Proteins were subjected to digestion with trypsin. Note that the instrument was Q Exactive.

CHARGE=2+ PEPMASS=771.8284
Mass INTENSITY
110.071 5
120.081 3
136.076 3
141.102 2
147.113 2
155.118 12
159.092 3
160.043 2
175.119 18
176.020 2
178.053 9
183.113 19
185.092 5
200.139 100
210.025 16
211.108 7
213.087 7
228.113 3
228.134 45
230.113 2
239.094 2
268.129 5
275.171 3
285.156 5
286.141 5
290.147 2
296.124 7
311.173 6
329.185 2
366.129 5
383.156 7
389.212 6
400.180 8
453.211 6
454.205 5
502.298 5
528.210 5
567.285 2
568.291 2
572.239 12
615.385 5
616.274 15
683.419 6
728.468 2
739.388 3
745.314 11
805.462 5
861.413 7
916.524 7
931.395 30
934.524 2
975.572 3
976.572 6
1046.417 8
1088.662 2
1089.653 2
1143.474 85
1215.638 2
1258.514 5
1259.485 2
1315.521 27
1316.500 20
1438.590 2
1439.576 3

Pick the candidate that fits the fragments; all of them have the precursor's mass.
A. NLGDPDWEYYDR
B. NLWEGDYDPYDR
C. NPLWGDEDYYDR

Which one? A, NLGDPDWEYYDR.

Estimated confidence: almost certain
Peak identities:
| m/z | ion |
|---|---|
| 200.139 | a2 |
| 1143.474 | y8 |
| 228.134 | b2 |
| 931.395 | y6 |
| 1315.521 | y10 |
| 175.119 | y1 |
| 616.274 | y4 |
| 572.239 | y8 2+ |
| 745.314 | y5 |
| 400.180 | b4 |
| 1046.417 | y7 |
| 383.156 | b4-NH3 |
| 213.087 | internal-DP |
| 211.108 | b2-NH3 |
| 453.211 | y3 |
| 286.141 | internal-LGD |
| 1258.514 | y9 |
| 185.092 | internal-DP-CO |
| 268.129 | b3-NH3 |
| 285.156 | b3 |
| 528.210 | internal-PDWE |
| 159.092 | Imm-W |
| 136.076 | Imm-Y |
| 290.147 | y2 |
Further peaks fit a co-eluting peptide: NLTANNGMLLLNAGK (2+), giving y1 147.113, y3 275.171, b3 329.185, y4 389.212, y5 502.298, y6 615.385, y7 728.468, y9 916.524